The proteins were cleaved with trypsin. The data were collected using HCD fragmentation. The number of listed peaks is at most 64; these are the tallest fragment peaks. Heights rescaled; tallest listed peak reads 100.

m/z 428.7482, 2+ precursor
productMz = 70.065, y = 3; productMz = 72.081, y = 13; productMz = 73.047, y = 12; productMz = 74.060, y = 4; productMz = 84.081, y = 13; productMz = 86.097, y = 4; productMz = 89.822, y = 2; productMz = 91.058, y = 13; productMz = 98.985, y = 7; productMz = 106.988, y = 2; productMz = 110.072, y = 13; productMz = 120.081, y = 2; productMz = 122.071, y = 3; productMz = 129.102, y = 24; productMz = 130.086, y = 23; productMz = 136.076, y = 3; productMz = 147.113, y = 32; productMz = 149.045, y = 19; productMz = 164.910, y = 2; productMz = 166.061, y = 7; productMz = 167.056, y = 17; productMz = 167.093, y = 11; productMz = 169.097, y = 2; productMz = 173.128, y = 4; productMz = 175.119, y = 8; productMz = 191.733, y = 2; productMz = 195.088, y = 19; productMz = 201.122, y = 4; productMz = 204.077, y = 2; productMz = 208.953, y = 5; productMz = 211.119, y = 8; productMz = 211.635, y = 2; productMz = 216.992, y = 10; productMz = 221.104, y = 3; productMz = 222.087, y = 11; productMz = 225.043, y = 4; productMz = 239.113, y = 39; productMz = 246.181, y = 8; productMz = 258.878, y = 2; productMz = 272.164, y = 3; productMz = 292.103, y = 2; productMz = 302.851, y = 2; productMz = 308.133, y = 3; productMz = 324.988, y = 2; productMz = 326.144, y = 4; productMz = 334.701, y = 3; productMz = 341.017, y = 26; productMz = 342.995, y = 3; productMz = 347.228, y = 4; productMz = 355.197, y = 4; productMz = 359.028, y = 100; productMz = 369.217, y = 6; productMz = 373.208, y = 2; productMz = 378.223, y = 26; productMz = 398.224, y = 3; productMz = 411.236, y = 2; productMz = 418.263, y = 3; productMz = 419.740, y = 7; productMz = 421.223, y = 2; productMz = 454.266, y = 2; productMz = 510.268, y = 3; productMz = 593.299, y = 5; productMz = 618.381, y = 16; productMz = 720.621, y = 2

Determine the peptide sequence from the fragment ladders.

From precursor m/z 428.7482 and charge 2+, the neutral mass comes to 855.482 Da.

y series, C-terminal residue first, counted from water plus a proton (19.018):
y1 147.113: +128.095 = K
y2 246.181: +99.068 = V
y3 347.228: +101.047 = T
y4 418.263: +71.035 = A
y6 618.381: +200.118 = possibly L/I + S, or T + V
From the end of the y ladder to the whole peptide (MH+): 238.11 = possibly H + T

b ions, from the N-terminus, starting at a proton (1.007):
b2 239.113: +238.106 = possibly H + T
b3 326.144: +87.031 = S
b5 510.268: +184.124 = possibly A + L/I
Gap from the last b ion to MH+ - H2O: 328.21 = an unresolved gap

The complement of y 418.263 lies 113.09 from b 326.144: L/I

Partial sequence: [238.106 Da]SLATVK. L = Leu or Ile.

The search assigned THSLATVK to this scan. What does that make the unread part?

238.106: TH, 238.107 by calculation
Its calculated mass is 855.481 Da, and the precursor gives 855.482.

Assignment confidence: confident, 99%
Assigned peaks:
239.113: b2
147.113: y1
378.223: y7 2+
129.102: y1-H2O
130.086: y1-NH3
618.381: y6
84.081: imm. K-NH3
110.072: imm. H
72.081: imm. V
211.119: a2
246.181: y2
419.740: prec-H2O 2+
369.217: y7-H2O 2+
593.299: b6-H2O
74.060: a1
326.144: b3
201.122: y4-NH3 2+
347.228: y3
86.097: imm. L/I
418.263: y4
308.133: b3-H2O
221.104: b2-H2O
510.268: b5
373.208: int(SLAT)
421.223: b4-H2O